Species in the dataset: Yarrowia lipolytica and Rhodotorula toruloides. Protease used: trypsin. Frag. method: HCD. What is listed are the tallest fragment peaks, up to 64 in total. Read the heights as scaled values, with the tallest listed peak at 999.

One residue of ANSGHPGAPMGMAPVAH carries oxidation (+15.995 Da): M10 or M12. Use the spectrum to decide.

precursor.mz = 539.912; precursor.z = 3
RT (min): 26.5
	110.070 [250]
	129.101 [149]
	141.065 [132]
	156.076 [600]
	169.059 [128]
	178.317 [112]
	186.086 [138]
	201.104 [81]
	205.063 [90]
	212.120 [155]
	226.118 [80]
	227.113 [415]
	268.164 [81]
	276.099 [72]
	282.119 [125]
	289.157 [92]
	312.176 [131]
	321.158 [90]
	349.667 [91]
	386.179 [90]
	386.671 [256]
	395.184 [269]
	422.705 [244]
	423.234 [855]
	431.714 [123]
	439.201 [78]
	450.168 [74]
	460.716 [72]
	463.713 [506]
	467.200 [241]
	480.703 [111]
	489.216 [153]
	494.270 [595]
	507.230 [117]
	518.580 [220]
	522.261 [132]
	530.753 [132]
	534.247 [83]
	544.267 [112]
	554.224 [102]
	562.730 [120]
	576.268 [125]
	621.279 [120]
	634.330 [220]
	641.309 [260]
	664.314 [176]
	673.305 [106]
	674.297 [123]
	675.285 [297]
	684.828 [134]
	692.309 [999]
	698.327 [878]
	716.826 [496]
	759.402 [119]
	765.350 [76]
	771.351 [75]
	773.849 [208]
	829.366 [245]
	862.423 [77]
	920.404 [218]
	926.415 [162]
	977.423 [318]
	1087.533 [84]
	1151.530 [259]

Supporting ion data: y6 at 641.309, y7 at 698.327 and b11 at 977.423. Fit: M12, not M10. M12 is the site: ANSGHPGAPMGM[+15.9949]APVAH.

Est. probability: 99%
What each peak is: 692.309 (b8), 698.327 (y7), 423.234 (y4), 156.076 (y1), 494.270 (y5), 463.713 (y9 2+), 716.826 (y15 2+), 227.113 (y2), 977.423 (b11), 675.285 (b8-NH3), 395.184 (b9 2+), 641.309 (y6), 1151.530 (y12), 386.671 (b9-NH3 2+), 110.070 (immonium H), 829.366 (y8), 467.200 (b5), 634.330 (y7-CH4SO), 518.580 (p-CH4SO 3+), 920.404 (b10), 773.849 (y16 2+), 664.314 (a8), 926.415 (y9), 212.120 (y4 2+), 489.216 (b11 2+), 186.086 (b2), 684.828 (y15-CH4SO 2+), 169.059 (b2-NH3), 576.268 (y12 2+), 282.119 (int(SGH)), 431.714 (y9-CH4SO 2+), 674.297 (b8-H2O), 562.730 (b12 2+), 621.279 (b7), 544.267 (y12-CH4SO 2+), 480.703 (b11-NH3 2+), 673.305 (y14 2+), 554.224 (b12-NH3 2+), 289.157 (y6-CH4SO 2+), 349.667 (y7 2+), 386.179 (b9-H2O 2+), 205.063 (int(GM[+15.9949])), 321.158 (y6 2+), 1087.533 (y12-CH4SO), 268.164 (int(APV)), 226.118 (int(PGA)), 439.201 (a5), 862.423 (y9-CH4SO), 771.351 (b9-H2O), 450.168 (b5-NH3), 276.099 (int(GM[+15.9949]A))